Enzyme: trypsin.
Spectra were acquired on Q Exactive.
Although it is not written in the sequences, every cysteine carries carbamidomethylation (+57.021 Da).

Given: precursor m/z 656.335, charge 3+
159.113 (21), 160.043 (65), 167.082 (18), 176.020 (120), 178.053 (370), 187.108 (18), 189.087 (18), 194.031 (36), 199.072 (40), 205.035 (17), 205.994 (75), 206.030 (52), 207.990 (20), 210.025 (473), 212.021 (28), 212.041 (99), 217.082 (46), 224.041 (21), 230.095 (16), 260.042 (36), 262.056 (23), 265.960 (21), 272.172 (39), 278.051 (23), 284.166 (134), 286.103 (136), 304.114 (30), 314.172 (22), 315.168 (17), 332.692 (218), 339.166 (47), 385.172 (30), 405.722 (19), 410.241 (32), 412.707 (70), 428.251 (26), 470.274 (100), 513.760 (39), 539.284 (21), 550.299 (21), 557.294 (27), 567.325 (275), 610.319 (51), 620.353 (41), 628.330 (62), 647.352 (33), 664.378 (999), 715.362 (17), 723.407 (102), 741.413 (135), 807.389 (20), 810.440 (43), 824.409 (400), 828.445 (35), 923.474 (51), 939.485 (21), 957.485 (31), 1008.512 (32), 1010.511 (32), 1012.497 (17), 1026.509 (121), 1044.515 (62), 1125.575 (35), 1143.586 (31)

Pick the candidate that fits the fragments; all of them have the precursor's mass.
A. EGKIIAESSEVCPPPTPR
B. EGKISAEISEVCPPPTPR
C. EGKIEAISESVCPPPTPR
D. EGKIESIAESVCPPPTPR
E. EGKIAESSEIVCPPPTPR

EGKIEAISESVCPPPTPR, choice C.

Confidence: firm
Fragment ions:
664.38,y6
824.41,y7
567.33,y5
332.69,y6^2
286.10,int. SES-H2O
741.41,b7
284.17,y5^2
1026.51,b10-H2O
723.41,b7-H2O
470.27,y4
412.71,y7^2
628.33,b6
1044.52,b10
923.47,y8
610.32,b6-H2O
217.08,int. SE
810.44,b8-H2O
199.07,int. SE-H2O
513.76,b10-H2O^2
272.17,y2
828.45,b8
1125.58,b11-H2O
647.35,y6-NH3
1010.51,y9
410.24,b4-H2O
1143.59,b11
957.49,b9
304.11,int. SES
557.29,b5
428.25,b4
314.17,int. IEA
550.30,y5-NH3
939.49,b9-H2O
539.28,b5-H2O
159.11,int. SV-CO
807.39,y7-NH3
405.72,b8-H2O^2
187.11,int. SV
189.09,int. SE-CO
315.17,b3